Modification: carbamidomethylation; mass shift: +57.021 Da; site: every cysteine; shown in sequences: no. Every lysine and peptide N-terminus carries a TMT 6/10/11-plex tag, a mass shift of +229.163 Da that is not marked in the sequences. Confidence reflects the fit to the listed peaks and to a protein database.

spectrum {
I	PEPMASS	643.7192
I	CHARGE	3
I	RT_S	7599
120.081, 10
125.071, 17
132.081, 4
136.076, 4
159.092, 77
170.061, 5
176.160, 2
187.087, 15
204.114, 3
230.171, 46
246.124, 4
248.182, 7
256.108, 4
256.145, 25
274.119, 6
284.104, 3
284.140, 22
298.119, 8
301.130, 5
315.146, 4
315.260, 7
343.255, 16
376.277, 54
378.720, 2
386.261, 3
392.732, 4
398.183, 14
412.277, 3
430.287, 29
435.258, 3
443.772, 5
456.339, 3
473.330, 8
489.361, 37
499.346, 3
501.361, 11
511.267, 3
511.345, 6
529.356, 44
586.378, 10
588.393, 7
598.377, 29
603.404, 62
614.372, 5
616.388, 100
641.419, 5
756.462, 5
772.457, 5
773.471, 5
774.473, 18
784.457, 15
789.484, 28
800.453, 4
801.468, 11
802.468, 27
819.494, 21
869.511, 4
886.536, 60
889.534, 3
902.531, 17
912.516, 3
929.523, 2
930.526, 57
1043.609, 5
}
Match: LSVSWQIPWNLK
P(correct): 0.99
Modifications: only the fixed ones | Chemical formula: C87[13C]8H147N19[15N]2O21 | Precursor mass error: +3.5 ppm | Backbone bonds with an ion: 11 of 11 | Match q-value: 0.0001 | Protein: Protein O-linked-mannose beta-1,4-N-acetylglucosaminyltransferase 2 (Pomgnt2, Q8BW41) | Location: 502-513
Peaks accounted for: 159.092: immonium W | 230.171: whole tag | 246.124: int(SW-CO) | 256.108: int(SW-H2O) | 256.145: int(PW-CO) | 274.119: int(SW) | 284.140: int(PW) | 301.130: int(WN) | 315.146: int(WQ) | 315.260: a1 | 343.255: b1 | 376.277: y1 | 398.183: int(PWN) | 412.277: b2-H2O | 430.287: b2 | 435.258: y5-NH3(2+) | 443.772: y5(2+) | 489.361: y2 | 501.361: a3 | 511.267: int(IPWN) | 511.345: b3-H2O | 529.356: b3 | 586.378: y3-NH3 | 588.393: a4 | 598.377: b4-H2O | 603.404: y3 | 616.388: b4 | 772.457: y4-NH3 | 774.473: a5 | 784.457: b5-H2O | 789.484: y4 | 802.468: b5 | 869.511: y5-NH3 | 886.536: y5 | 902.531: a6 | 912.516: b6-H2O | 930.526: b6 | 1043.609: b7

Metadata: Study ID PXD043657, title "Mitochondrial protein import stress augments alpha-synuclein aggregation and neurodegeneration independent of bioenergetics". The sample was sourced from Mus musculus. Sample details: material: spinal cord, Triton X-100 insoluble fraction; extract: 0.5% Triton X-100 insoluble fraction. The sample was digested using trypsin. Acquisition was done on Orbitrap Fusion Lumos.